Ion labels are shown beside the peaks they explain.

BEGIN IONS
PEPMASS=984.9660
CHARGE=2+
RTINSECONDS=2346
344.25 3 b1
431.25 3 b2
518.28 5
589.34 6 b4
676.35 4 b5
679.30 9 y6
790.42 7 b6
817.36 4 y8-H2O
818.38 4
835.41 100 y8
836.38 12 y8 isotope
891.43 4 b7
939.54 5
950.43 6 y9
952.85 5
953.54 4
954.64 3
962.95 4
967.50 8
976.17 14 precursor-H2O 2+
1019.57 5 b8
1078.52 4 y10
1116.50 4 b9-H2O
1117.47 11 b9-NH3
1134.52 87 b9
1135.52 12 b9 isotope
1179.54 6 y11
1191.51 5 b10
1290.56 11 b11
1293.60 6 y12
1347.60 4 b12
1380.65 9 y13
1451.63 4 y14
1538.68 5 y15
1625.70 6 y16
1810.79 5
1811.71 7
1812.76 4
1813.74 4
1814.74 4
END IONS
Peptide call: [+229.1629]-NSSASNTQDGVGSLC[+57.0215]SR
Probability: 99%
Formula: C73[13C]4H130N25[15N]O32S
Calculated mass: 1967.9170 Da
Backbone bonds with an ion: 12 of 16
Protein: Paxillin (Pxn, Q8VI36)
Location: 94-110
Observed mass: 1967.917 Da
Stretches of unproven order: S13-R17

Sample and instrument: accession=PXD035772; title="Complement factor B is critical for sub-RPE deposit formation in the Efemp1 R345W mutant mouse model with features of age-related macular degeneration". The sample was taken from Mus musculus. Enzyme used for proteolysis: trypsin. Fragmentation by CID; spectra measured on Orbitrap Fusion Lumos. The fragment scans are low resolution (about ±0.5 m/z).